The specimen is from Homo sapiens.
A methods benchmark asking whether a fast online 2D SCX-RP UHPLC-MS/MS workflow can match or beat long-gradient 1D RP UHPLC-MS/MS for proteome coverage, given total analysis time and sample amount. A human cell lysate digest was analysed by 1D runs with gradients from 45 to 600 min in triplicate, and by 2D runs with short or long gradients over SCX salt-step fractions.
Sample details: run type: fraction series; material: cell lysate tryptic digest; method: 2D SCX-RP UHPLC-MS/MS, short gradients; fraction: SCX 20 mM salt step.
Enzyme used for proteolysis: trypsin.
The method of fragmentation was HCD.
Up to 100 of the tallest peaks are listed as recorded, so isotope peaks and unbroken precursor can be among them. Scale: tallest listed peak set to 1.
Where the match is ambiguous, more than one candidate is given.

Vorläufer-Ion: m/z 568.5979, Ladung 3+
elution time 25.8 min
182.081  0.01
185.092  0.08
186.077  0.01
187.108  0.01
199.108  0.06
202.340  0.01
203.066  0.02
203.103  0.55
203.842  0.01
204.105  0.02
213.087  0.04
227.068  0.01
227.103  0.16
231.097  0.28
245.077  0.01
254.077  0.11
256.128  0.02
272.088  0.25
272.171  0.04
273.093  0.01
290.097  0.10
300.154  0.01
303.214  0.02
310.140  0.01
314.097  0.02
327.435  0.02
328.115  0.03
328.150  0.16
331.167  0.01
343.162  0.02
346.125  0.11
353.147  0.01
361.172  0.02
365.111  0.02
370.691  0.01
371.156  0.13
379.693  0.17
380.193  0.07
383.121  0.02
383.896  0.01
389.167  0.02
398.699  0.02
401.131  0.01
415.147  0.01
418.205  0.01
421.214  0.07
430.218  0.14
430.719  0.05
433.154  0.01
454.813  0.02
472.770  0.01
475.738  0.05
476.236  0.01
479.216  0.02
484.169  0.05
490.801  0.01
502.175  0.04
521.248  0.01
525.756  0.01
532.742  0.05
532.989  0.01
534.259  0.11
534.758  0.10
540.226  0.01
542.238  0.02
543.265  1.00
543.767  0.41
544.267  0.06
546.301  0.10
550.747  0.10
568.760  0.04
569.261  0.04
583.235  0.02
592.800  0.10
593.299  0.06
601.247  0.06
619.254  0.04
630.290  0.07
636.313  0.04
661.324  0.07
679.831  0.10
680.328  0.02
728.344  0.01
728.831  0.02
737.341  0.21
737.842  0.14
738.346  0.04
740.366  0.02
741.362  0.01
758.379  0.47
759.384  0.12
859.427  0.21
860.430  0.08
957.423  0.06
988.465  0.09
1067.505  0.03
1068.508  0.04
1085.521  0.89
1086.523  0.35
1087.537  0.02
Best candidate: TEDSSVPETPDNERK
Match confidence: very strong, 99%
PTMs: none | Chemical formula: C68H110N20O31 | Mass error: +4.3 ppm | Intensity explained: 85% | Cleavages seen: 11 of 14 | From protein: SWI/SNF-related matrix-associated actin-dependent regulator of chromatin subfamily A containing DEAD/H box 1 (SMARCAD1, Q9H4L7) | Location: 63-77 | Neutral mass: 1702.772 Da
Explained peaks:
303.214: y2 +RK
546.301: y4 +NE
661.324: y5 +D
331.167: y5(2+)
758.379: y6 +P
379.693: y6(2+)
859.427: y7 +T
430.218: y7(2+)
988.465: y8 +E
1085.521: y9 +P
543.265: y9(2+)
592.800: y10(2+) +V
636.313: y11(2+) +S
679.831: y12(2+) +S
737.341: y13(2+) +D
231.097: b2 +TE
346.125: b3 +D
433.154: b4 +S
619.254: b6 +SV
740.366: y6-H2O
370.691: y6-H2O(2+)
421.214: y7-H2O(2+)
1067.505: y9-H2O
534.259: y9-H2O(2+)
728.344: y13-H2O(2+)
728.831: y13-NH3(2+)
213.087: b2-H2O
328.115: b3-H2O
415.147: b4-H2O
502.175: b5-H2O
601.247: b6-H2O
203.103: a2
187.108: int(SV)
199.108: int(TP)
203.066: int(DS)
227.068: int(ED-H2O)
227.103: int(PE)
245.077: int(ED)
272.088: int(DSS-H2O)
290.097: int(DSS)
310.140: int(PET-H2O)
328.150: int(PET)
389.167: int(DSSV)
540.226: int(PETPD)
204.105: a2 iso1
273.093: int(DSS-H2O) iso1
380.193: y6(2+) iso1
430.719: y7(2+) iso1
534.758: y9-H2O(2+) iso1
543.767: y9(2+) iso1
544.267: y9(2+) iso2
593.299: y10(2+) iso1
680.328: y12(2+) iso1
737.842: y13(2+) iso1
738.346: y13(2+) iso2
759.384: y6 iso1
860.430: y7 iso1
1068.508: y9-H2O iso1
1086.523: y9 iso1